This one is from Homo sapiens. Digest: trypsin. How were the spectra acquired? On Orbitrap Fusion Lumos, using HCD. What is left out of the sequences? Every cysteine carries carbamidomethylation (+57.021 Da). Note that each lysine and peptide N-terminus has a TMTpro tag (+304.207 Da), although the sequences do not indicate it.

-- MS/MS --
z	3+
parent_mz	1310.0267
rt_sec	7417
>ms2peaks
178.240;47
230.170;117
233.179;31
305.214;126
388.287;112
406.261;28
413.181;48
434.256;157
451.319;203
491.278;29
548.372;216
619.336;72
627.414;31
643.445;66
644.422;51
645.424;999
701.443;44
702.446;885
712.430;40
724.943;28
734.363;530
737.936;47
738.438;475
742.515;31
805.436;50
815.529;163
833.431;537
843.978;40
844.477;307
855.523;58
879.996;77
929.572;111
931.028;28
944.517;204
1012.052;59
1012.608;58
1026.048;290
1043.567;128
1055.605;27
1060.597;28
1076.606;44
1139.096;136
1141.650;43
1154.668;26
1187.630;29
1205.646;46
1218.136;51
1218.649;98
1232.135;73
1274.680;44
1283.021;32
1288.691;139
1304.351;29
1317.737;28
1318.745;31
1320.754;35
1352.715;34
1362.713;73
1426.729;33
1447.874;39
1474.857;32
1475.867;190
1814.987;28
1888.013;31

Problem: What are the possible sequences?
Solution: EGQDVPLKPDAEYPEWLFEM(ox)NLGPPK (prob. 99%)

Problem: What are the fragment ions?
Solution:
- 305.214: intact tag
- 406.261: a1
- 413.181: int(PEW)
- 434.256: b1
- 451.319: y1
- 491.278: b2
- 548.372: y2
- 619.336: b3
- 627.414: y3-H2O
- 643.445: int(PLK)
- 645.424: y3
- 702.446: y4
- 734.363: b4
- 738.438: b8^2+
- 742.515: int(VPLK)
- 805.436: a5
- 815.529: y5
- 833.431: b5
- 844.477: b10^2+
- 855.523: int(PLKPD)
- 879.996: b11^2+
- 929.572: y6
- 944.517: b12^2+
- 1012.608: y7-CH4SO
- 1026.048: b13^2+
- 1043.567: b7
- 1076.606: y7
- 1139.096: b15^2+
- 1141.650: y8-CH4SO
- 1187.630: y8-H2O
- 1205.646: y8
- 1232.135: b16^2+
- 1288.691: parent-CH4SO^3+
- 1304.351: parent-NH3^3+
- 1352.715: y9
- 1426.729: b19^2+
- 1447.874: a8
- 1475.867: b8
- 1888.013: b12

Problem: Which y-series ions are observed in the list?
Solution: y1, y2, y3, y4, y5, y6, y7, y8 and y9.